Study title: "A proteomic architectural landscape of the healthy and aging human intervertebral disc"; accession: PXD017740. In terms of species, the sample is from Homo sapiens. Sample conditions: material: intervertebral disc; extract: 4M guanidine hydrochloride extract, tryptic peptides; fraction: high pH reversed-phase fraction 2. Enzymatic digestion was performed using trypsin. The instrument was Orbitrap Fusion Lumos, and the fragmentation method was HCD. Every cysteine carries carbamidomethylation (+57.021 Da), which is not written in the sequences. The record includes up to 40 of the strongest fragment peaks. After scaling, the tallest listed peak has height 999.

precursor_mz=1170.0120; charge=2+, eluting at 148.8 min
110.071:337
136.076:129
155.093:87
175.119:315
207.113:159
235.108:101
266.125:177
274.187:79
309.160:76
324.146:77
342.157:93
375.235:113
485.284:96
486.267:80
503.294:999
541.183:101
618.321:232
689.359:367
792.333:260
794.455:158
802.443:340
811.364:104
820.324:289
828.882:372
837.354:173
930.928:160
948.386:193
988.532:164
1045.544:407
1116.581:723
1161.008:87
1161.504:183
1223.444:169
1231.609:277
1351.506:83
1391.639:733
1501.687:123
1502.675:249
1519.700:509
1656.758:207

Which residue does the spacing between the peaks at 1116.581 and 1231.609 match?
Gap: 115.028 | Match: aspartate (D) | Residue mass: 115.027

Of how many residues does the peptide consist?
The peptide is 20 residues long.

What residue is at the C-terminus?
Arginine (R).

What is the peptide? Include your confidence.
1. AYEDGFHQCDAGWLADQTVR (confidence 99%)

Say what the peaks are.
503.29 (y4+) | 1391.64 (y12+) | 1116.58 (y10+) | 1519.70 (y13+) | 1045.54 (y9+) | 828.88 (y14++) | 689.36 (y6+) | 802.44 (y7+) | 110.07 (imm H) | 175.12 (y1+) | 820.32 (b7+) | 1231.61 (y11+) | 792.33 (a7+) | 1502.68 (y13-NH3+) | 618.32 (y5+) | 1656.76 (y14+) | 948.39 (b8+) | 1161.50 (parent-NH3++) | 266.13 (HQ internal) | 1223.44 (b10+) | 930.93 (y16++) | 207.11 (a2+) | 136.08 (imm Y) | 1501.69 (y13-H2O+) | 375.24 (y3+) | 541.18 (HQCD internal) | 235.11 (b2+) | 485.28 (y4-H2O+) | 342.16 (GFH internal) | 1161.01 (parent-H2O++) | 1351.51 (b12+) | 486.27 (y4-NH3+) | 274.19 (y2+)

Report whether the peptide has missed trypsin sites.
None present.

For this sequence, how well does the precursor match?
The theoretical m/z is 1170.0109, which gives an error of +0.9 ppm.

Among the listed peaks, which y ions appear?
y1, y2, y3, y4, y5, y6, y7, y9, y10, y11, y12, y13, y14 and y16.

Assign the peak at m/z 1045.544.
For m/z 1045.544, the assignment is y9+: the last 9 residues (GWLADQTVR), charge 1+.